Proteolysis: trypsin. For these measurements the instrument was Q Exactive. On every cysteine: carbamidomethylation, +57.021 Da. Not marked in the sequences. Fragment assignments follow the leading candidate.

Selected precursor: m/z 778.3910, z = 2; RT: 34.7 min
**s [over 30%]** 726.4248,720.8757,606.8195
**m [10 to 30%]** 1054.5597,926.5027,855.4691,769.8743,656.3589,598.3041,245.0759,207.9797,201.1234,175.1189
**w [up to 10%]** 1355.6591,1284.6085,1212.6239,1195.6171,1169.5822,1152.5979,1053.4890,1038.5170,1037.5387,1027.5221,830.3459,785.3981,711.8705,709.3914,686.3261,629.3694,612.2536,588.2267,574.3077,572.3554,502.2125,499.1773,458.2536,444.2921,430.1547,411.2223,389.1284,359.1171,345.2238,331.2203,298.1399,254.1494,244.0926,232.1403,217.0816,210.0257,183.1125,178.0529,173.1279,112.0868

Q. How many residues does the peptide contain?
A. The peptide is 15 residues long.

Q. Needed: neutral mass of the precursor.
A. 1554.767 Da [(m/z − 1.00728) × 2].

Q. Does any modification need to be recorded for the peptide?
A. No modifications to list.

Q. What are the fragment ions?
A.
immonium R-NH3	112.0868
a2	173.1279
y1	175.1189
b2-H2O	183.1125
b2	201.1234
y2	232.1403
internal-DQ	244.0926
b3-H2O	254.1494
internal-AEP	298.1399
y3	345.2238
internal-DDQ	359.1171
internal-SADD	389.1284
internal-ADDQ	430.1547
y4	444.2921
b5	502.2125
y5	572.3554
b6-H2O	612.2536
y6	629.3694
y7-NH3	709.3914
y7	726.4248
parent-NH3(2+)	769.8743
b8	830.3459
y8	855.4691
y9	926.5027
y10-NH3	1037.5387
y10	1054.5597
y11	1169.5822
y12	1284.6085
y13	1355.6591

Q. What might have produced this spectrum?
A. ISADDQAEPGQVLGR, probability 0.99

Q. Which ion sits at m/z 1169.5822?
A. m/z 1169.5822, ion y11, the last 11 residues (DQAEPGQVLGR), charge 1+.